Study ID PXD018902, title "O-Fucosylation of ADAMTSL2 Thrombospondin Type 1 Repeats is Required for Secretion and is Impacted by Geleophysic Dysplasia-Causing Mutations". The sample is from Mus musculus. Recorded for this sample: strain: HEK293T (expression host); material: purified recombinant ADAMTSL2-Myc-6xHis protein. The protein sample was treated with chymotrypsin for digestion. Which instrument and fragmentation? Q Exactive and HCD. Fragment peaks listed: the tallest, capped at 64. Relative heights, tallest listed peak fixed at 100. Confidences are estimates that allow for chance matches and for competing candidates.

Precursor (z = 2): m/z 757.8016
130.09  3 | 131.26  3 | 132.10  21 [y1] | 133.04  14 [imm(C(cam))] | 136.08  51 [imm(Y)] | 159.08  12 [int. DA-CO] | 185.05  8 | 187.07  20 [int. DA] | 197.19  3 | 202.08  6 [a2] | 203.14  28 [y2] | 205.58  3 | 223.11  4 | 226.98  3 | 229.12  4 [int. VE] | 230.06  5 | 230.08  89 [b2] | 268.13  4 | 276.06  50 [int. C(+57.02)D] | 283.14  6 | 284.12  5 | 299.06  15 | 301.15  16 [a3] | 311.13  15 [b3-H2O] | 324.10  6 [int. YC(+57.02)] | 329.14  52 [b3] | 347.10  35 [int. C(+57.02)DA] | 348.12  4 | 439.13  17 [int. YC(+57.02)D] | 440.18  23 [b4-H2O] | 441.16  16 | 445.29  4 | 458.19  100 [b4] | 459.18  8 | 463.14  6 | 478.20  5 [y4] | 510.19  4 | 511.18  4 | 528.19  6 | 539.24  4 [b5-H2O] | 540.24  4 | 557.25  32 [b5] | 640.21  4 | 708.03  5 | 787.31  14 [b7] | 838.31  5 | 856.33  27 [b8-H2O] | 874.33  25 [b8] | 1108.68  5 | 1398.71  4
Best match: (+57.02)-DGVEVDDSYC(+57.02)DAL (low, 55%); else D(+57.02)GVEVDDSYC(+57.02)DAL (very low, 20%)